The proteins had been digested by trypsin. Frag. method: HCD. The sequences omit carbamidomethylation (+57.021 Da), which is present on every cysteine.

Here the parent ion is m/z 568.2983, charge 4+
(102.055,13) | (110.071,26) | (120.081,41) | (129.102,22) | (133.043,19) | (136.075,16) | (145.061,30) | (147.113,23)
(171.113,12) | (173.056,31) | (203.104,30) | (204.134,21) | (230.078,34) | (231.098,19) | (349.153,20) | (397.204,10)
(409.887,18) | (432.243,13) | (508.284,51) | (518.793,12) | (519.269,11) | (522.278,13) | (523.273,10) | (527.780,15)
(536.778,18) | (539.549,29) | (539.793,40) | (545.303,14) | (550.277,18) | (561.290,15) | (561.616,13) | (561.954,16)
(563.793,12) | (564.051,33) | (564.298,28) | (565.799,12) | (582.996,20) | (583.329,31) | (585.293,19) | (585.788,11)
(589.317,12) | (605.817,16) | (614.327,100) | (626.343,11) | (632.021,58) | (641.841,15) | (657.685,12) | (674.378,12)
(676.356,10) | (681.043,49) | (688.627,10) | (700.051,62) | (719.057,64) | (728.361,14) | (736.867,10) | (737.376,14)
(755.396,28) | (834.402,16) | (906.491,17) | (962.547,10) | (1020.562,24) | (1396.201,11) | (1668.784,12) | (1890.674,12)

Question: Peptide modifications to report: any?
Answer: Yes. The peptide carries the following: deamidation on N1.

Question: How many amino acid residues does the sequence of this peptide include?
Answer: It contains 20 residues.

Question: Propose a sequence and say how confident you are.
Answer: N[+0.9840]GGFFLRIHPDGRVDGVREK
Assignment confidence: high

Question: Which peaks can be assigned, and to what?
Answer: immonium E 102.055, immonium H 110.071, immonium F 120.081, y1-H2O 129.102, a2 145.061, y1 147.113, b2 173.056, b3 230.078, b7²⁺ 397.204, y11³⁺ 409.887, y9²⁺ 508.284, b9²⁺ 522.278, b14³⁺ 523.273, y19⁴⁺ 539.549, y14³⁺ 545.303, b15³⁺ 561.616, b15³⁺ M+1 561.954, p-H2O⁴⁺ 563.793, p-NH3⁴⁺ 564.051, p-NH3⁴⁺ M+1 564.298, y10²⁺ 565.799, y15³⁺ 582.996, y15³⁺ M+1 583.329, y11-NH3²⁺ 605.817, y11²⁺ 614.327, y16³⁺ 632.021, y17³⁺ 681.043, y18³⁺ 700.051, y19³⁺ 719.057, b8 906.491